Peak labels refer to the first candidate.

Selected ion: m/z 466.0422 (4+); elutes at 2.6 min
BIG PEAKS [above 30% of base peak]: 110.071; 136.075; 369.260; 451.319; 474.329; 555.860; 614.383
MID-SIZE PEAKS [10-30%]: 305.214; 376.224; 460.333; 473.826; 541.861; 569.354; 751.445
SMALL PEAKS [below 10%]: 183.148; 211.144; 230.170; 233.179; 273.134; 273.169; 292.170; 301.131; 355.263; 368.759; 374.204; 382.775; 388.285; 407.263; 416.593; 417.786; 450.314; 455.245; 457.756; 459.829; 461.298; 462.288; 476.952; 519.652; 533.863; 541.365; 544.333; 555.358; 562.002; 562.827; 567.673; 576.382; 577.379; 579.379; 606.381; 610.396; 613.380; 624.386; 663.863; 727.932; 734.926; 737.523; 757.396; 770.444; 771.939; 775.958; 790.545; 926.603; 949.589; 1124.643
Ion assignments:
- 451.319: y1+ +K[+304.2071]
- 614.383: y2+ +Y
- 751.445: y3+ +H
- 376.224: y3++
- 457.756: y4++ +Y
- 1124.643: y6+ +PL
- 562.827: y6++
- 737.523: b1+ +[+304.2071]-K[+304.2071]
- 369.260: b1++
- 417.786: b2++ +P
- 474.329: b3++ +L
- 555.860: b4++ +Y
- 624.386: b5++ +H
- 416.593: b5+++
- 183.148: internal-PL-CO
- 211.144: internal-PL
- 273.134: internal-YH-CO
- 301.131: internal-YH
- 374.204: internal-PLY
- 110.071: Imm-H
- 136.075: Imm-Y
- 305.214: whole tag
What it could be:
1. [+304.2071]-K[+304.2071]PLYHYK[+304.2071], 0.99
Mass error: -2.5 ppm; Share of listed intensity explained: 68%; Backbone bonds with an ion: 6 of 6; Taxon: Homo sapiens; Observed mass: 1860.140 Da; Order not fixed by the main ion series: none

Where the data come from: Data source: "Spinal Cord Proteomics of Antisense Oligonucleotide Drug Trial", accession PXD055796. Taxon: Homo sapiens. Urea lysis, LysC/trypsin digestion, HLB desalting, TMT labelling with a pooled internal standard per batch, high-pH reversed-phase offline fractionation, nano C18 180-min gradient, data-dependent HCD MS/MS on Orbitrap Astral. The sample: run type: fraction series; material: spinal cord tissue; extract: high-pH reversed-phase peptide fraction; fraction: 43. Enzyme: trypsin. The peptide ions were fragmented by HCD; the mass spectrometer was Orbitrap Astral.